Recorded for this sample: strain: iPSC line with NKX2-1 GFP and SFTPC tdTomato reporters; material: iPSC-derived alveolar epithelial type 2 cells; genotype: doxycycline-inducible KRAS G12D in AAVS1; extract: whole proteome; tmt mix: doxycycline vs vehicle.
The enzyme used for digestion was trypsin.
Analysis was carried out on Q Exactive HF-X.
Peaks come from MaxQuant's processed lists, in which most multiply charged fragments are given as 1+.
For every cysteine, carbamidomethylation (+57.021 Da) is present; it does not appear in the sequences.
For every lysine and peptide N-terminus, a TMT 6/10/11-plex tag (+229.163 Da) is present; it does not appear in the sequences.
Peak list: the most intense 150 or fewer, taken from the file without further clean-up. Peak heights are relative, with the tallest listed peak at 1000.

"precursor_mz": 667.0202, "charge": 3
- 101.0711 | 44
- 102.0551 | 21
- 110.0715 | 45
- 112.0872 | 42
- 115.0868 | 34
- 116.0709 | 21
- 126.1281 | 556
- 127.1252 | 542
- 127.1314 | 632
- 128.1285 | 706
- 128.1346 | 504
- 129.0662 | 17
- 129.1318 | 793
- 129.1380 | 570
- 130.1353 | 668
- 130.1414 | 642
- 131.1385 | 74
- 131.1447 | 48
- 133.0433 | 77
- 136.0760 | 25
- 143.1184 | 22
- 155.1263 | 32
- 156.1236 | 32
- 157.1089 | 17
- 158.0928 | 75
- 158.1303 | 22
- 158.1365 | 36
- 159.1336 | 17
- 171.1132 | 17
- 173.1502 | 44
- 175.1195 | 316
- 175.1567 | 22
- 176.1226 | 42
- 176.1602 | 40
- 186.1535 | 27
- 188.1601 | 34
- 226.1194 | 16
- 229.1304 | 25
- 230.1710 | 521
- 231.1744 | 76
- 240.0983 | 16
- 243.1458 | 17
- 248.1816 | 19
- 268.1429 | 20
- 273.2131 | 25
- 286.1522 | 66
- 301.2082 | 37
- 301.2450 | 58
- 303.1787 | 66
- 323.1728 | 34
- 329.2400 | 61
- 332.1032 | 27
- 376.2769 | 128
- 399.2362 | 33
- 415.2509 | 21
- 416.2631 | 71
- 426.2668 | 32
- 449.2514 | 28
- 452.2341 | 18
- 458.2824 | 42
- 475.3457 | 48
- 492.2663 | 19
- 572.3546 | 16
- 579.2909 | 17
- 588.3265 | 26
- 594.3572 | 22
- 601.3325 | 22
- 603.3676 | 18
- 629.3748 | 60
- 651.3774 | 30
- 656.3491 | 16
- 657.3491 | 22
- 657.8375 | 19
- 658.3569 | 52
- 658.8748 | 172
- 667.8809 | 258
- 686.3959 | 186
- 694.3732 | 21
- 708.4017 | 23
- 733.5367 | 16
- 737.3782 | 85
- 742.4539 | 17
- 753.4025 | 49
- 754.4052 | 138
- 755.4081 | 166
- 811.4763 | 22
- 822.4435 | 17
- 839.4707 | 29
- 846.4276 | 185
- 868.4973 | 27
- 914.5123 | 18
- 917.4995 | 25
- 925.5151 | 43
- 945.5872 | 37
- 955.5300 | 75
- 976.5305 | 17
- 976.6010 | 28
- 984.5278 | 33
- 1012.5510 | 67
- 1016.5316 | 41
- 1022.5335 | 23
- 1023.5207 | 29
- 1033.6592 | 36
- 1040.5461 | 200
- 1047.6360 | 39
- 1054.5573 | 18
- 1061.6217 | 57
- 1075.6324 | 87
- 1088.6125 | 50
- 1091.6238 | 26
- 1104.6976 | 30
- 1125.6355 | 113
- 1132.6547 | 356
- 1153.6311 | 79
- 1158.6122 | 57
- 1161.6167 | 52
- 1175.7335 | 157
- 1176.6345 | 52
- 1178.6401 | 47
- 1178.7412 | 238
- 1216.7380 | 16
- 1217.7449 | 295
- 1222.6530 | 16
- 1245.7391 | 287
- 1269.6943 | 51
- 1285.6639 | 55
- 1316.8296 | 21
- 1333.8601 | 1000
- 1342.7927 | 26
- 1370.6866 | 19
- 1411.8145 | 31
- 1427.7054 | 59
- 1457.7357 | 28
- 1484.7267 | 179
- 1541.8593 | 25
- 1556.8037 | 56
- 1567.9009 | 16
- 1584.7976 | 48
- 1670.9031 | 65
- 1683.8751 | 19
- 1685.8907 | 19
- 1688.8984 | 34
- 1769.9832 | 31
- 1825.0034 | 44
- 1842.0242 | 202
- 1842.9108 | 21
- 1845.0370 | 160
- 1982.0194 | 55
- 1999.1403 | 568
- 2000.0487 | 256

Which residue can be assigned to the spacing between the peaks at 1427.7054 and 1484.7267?
The residue mass of glycine (G) is 57.0215, which matches the gap of 57.0213.

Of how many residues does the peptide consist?
20 residues long.

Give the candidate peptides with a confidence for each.
#1 GRPAGGNGSGLCGGGVLGAR (99%)

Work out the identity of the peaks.
112.09 is imm R-NH3; 126.13 is reporter; 127.13 is reporter; 127.13 is reporter; 128.13 is reporter; 128.13 is reporter; 129.13 is reporter; 129.14 is reporter; 130.14 is reporter; 130.14 is reporter; 131.14 is reporter; 131.14 is reporter; 133.04 is imm C(cam); 157.11 is y1-H2O; 158.09 is y1-NH3; 175.12 is y1; 176.12 is y1+i; 229.13 is y2-NH3; 230.17 is cleaved tag; 231.17 is cleaved tag+i; 286.15 is y3-NH3; 303.18 is y3; 399.24 is y4-NH3; 416.26 is y4; 426.27 is b2-NH3; 492.27 is b9(2+); 572.35 is y6; 594.36 is b4-NH3; 629.37 is y7; 651.38 is b5-NH3; 686.40 is y8; 708.40 is b6-NH3; 811.48 is a7; 822.44 is b7-NH3; 839.47 is b7; 846.43 is y9; 1012.55 is a10; 1016.53 is y11; 1022.53 is b10-H2O; 1023.52 is b10-NH3; 1040.55 is b10; 1125.64 is a11; 1153.63 is b11; 1370.69 is b13; 1427.71 is b14; 1484.73 is b15

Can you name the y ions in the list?
y1, y3, y4, y6, y7, y8, y9 and y11.

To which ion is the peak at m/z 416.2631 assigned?
At m/z 416.2631: y4, corresponding to the last 4 residues (LGAR), charge 1+.

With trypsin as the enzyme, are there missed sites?
It has none.